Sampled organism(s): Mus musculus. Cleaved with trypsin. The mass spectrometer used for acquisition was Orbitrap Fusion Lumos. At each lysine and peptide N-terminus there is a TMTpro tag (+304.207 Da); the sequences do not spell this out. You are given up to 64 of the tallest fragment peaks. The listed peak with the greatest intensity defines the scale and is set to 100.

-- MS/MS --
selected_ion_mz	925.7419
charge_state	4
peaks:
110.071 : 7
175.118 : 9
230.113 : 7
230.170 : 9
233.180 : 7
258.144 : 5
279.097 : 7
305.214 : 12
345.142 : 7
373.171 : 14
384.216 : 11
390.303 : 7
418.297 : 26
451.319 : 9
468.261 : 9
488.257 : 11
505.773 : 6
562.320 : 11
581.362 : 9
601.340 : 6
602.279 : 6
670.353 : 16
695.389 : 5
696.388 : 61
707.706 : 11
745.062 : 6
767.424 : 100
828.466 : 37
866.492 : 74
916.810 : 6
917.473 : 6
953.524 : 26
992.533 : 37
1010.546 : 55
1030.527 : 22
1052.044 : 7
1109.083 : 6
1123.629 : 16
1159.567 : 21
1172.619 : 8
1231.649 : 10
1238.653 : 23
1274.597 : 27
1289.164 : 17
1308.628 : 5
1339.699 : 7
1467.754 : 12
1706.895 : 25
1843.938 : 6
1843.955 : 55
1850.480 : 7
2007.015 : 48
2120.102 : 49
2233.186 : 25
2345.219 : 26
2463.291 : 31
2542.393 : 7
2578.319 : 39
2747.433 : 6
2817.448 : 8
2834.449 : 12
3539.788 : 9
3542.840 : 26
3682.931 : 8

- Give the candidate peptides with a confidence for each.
  IYDAVSGIDTQIIYHKDESDNLLNQAR
Estimated confidence: 99%

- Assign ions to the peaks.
  b4 (767.424), b5 (866.492), b3 (696.388), b7 (1010.546), y13 (1843.955), y15 (2120.102), y14 (2007.015), y7 (828.466), b7-H2O (992.533), y11 (1274.597), b1 (418.297), b6 (953.524), y16 (2233.186), y12 (1706.895), b9 (1238.653), y9 (1030.527), y10 (1159.567), y19^2 (1289.164), b8 (1123.629), internal DAVS (373.171), y22 (2834.449), b11 (1467.754), tag ion (305.214), y4 (488.257), y18^2 (1231.649), y1 (175.118), b2 (581.362), y17-NH3^2 (1172.619), y22-NH3 (2817.448), internal TQ (230.113), y15-NH3^2 (1052.044), internal DTQ (345.142), a1 (390.303), imm. H (110.071), b10 (1339.699), internal YD (279.097), prec^2 (1850.480), y5 (601.340), y16^3 (745.062), y21 (2747.433), internal AVS (258.144)

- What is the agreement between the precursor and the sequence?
  Error -0.4 ppm vs. calculated m/z 925.7423.

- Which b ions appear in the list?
  b1, b2, b3, b4, b5, b6, b7, b8, b9, b10 and b11.

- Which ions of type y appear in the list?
  y1, y4, y5, y7, y9, y10, y11, y12, y13, y14, y15, y16, y18, y19, y21 and y22.

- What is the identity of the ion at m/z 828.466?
  m/z 828.466 is identified as y7, representing the last 7 residues (NLLNQAR), charge 1+.